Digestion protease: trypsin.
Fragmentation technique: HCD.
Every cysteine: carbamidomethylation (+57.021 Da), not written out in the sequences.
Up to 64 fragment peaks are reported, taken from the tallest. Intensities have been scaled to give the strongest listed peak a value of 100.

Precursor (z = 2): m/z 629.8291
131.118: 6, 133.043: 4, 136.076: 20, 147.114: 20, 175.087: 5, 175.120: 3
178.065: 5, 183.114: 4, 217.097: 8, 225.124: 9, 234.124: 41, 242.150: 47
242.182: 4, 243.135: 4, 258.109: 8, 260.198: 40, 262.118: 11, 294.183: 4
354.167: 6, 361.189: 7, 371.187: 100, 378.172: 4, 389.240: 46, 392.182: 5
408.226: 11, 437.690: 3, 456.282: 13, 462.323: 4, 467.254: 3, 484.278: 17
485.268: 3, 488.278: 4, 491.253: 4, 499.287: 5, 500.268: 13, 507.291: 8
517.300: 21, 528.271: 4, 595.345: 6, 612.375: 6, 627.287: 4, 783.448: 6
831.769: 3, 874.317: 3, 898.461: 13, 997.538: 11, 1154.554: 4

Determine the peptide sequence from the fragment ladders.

A precursor at m/z 629.8291 with charge 2+ means a neutral mass of 1257.644 Da.

From a start of water plus a proton (19.018), the y ions read from the C-terminal end:
y1 147.114: +128.096 = K
y2 294.183: +147.069 = F
y3 408.226: +114.043 = N
y4 507.291: +99.065 = V
y6 783.448: +276.157 = a mass that would fit L/I + Y
y7 898.461: +115.013 = D
y8 997.538: +99.077 = V
Taking the last y ion from MH+ leaves 261.11 = a mass that would fit F + N

The b ladder begins at 1.007 (a proton) and is read from the N-terminus:
b2 262.118: +261.111 = a mass that would fit F + N
b3 361.189: +99.071 = V

Putting the steps together: (261.111 Da)VD(276.157 Da)VNFK. This is not a full sequence.

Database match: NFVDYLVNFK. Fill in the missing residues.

- NF: calculated 261.111, observed 261.111
- YL: calculated 276.147, observed 276.157
The whole peptide comes to 1257.639 Da, against 1257.644 measured.

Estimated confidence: very high
Interpreted peaks: [(234.12, "a2"), (136.08, "imm. Y"), (147.11, "y1"), (898.46, "y7"), (408.23, "y3"), (997.54, "y8"), (262.12, "b2"), (507.29, "y4"), (361.19, "b3"), (783.45, "y6"), (392.18, "internal-DYL"), (491.25, "internal-VDYL"), (294.18, "y2")]